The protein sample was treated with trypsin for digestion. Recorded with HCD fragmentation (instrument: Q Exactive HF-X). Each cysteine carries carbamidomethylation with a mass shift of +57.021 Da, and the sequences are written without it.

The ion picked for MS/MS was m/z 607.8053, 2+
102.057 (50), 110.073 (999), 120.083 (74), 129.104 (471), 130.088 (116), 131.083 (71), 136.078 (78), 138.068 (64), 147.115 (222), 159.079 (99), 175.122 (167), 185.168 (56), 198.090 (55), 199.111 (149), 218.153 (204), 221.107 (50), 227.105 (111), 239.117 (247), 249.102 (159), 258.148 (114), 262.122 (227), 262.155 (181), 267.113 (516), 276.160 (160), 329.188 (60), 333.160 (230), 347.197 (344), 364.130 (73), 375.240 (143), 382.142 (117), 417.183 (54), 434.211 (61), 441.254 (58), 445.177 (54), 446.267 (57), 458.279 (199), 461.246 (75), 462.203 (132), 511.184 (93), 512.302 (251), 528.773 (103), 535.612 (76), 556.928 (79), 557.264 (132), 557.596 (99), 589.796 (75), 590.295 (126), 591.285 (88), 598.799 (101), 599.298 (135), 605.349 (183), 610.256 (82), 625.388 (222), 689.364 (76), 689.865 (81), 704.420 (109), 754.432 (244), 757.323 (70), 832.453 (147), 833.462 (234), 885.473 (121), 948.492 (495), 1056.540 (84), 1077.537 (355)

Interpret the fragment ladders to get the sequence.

The precursor sits at m/z 607.8053 with charge 2+, so the neutral mass is 1213.596 Da.

y series, C-terminal residue first, counted from water plus a proton (19.018):
y1 175.122: +156.104 = R
y2 262.155: +87.033 = S
y4 458.279: +196.124 = a gap that may be P + V (this step gives no order)
y5 605.349: +147.070 = F
y6 704.420: +99.071 = V
y7 833.462: +129.042 = E
y8 948.492: +115.030 = D
y9 1077.537: +129.045 = E
Intact peptide (MH+) less the final y ion: 137.07 = H

b ladder from the N-terminus, baseline proton = 1.007:
b2 267.113: +266.106 = a gap that may be E + H (this step gives no order)
b3 382.142: +115.029 = D
b4 511.184: +129.042 = E
b5 610.256: +99.072 = V
b6 757.323: +147.067 = F

Putting the steps together: HEDEVF<196.124>SR. This is not a full sequence.

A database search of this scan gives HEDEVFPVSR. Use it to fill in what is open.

196.124: PV, 196.121 by calculation
Its calculated mass is 1213.573 Da, and the precursor gives 1213.596.

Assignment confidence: high, 99%
Peak annotations: 110.073 = immonium H, 267.113 = b2, 948.492 = y8, 1077.537 = y9, 239.117 = a2, 833.462 = y7, 458.279 = y4, 605.349 = y5, 262.155 = y2, 175.122 = y1, 249.102 = b2-H2O, 599.298 = p-H2O++ isotope, 382.142 = b3, 704.420 = y6, 598.799 = p-H2O++, 511.184 = b4, 610.256 = b5, 120.083 = immonium F, 364.130 = b3-H2O, 757.323 = b6, 441.254 = y4-NH3, 102.057 = immonium E